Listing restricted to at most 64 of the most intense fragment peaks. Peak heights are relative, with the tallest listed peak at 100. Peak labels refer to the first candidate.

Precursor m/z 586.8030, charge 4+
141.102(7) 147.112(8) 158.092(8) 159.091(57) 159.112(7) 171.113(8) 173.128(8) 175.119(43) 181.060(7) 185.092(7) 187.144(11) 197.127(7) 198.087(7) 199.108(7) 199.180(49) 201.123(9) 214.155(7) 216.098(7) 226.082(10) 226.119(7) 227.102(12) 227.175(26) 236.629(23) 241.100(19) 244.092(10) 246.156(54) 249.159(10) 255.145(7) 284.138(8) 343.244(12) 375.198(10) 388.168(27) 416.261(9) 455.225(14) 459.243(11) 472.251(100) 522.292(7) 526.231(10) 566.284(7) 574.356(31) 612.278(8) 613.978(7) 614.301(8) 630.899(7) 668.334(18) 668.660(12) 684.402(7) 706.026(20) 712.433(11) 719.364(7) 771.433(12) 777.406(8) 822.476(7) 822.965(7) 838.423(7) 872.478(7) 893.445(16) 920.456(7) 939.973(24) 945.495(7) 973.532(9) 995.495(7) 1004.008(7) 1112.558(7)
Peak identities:
m/z 175.12: y1 +R
m/z 246.16: y2 +A
m/z 375.20: y3 +E
m/z 472.25: y4 +P
m/z 236.63: y4²⁺
m/z 684.40: y6 +VI
m/z 771.43: y7 +S
m/z 872.48: y8 +T
m/z 973.53: y9 +T
m/z 244.09: b2 +QD
m/z 158.09: y1-NH3
m/z 455.23: y4-NH3
m/z 226.08: b2-H2O
m/z 526.23: b4-NH3
m/z 612.28: b5-H2O
m/z 216.10: a2
m/z 185.09: internal-SP
m/z 199.11: internal-PE-CO
m/z 227.10: internal-PE
m/z 284.14: internal-PW
m/z 159.09: W immonium
Peptide call: QDLWSPWKSDKTTSVIPEAR (0.90)
Elemental formula: C105H162N28O33 | Theoretical neutral mass: 2343.1859 Da | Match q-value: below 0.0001 | Protein match: Radial spoke head component 4A (RSPH4A, F6Q808) | Residues: 99-118 | Organism: Equus caballus | Measured neutral mass: 2343.183 Da

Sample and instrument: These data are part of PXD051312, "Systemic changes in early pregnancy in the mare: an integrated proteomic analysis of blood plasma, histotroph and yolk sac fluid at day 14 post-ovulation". Species: Equus caballus. Digestion was done with trypsin. Fragmentation mode: HCD.